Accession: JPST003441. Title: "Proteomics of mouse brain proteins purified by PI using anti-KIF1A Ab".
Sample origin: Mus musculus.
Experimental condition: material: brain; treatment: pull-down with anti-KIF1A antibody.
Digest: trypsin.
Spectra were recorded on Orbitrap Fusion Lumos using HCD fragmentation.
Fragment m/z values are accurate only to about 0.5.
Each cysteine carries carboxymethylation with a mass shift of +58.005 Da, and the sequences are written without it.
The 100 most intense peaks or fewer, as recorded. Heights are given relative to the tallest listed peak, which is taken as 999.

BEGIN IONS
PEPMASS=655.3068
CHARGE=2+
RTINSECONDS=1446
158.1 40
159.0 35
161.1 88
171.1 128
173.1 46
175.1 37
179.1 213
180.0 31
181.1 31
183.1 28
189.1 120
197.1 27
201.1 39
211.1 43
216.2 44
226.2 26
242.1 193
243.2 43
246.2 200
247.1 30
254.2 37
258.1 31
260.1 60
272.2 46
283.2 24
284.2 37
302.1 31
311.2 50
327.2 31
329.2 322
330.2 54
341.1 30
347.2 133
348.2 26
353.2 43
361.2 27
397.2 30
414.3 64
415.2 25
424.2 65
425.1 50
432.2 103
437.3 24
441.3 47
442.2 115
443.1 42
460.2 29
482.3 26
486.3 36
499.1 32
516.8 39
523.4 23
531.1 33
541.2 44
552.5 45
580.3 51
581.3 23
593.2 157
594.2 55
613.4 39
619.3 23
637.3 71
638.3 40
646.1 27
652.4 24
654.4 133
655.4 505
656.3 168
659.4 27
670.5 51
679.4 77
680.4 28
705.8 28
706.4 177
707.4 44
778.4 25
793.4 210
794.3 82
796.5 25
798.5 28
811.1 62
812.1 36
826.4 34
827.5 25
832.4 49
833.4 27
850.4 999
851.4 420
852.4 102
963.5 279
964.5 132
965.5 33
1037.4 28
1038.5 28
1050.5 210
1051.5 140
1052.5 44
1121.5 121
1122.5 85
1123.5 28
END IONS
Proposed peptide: TSASIGSLCADAR, probability 99%
Modified residues: only the fixed ones | Theoretical neutral mass: 1308.5980 Da | Mass error: +0.8 ppm | Share of listed intensity explained: 59% | Neutral mass: 1308.599 Da
Annotated peaks:
| m/z | ion |
|---|---|
| 158.1 | y1-NH3 |
| 161.1 | a2 |
| 171.1 | b2-H2O |
| 175.1 | y1 |
| 189.1 | b2 |
| 242.1 | b3-H2O |
| 246.2 | y2 |
| 260.1 | b3 |
| 329.2 | b4-H2O |
| 347.2 | b4 |
| 361.2 | y3 |
| 414.3 | y4-H2O |
| 432.2 | y4 |
| 442.2 | b5-H2O |
| 443.1 | b5-H2O 13C |
| 460.2 | b5 |
| 593.2 | y5 |
| 594.2 | y5 13C |
| 706.4 | y6 |
| 707.4 | y6 13C |
| 793.4 | y7 |
| 794.3 | y7 13C |
| 832.4 | y8-H2O |
| 850.4 | y8 |
| 851.4 | y8 13C |
| 963.5 | y9 |
| 964.5 | y9 13C |
| 1050.5 | y10 |
| 1051.5 | y10 13C |
| 1121.5 | y11 |
| 1122.5 | y11 13C |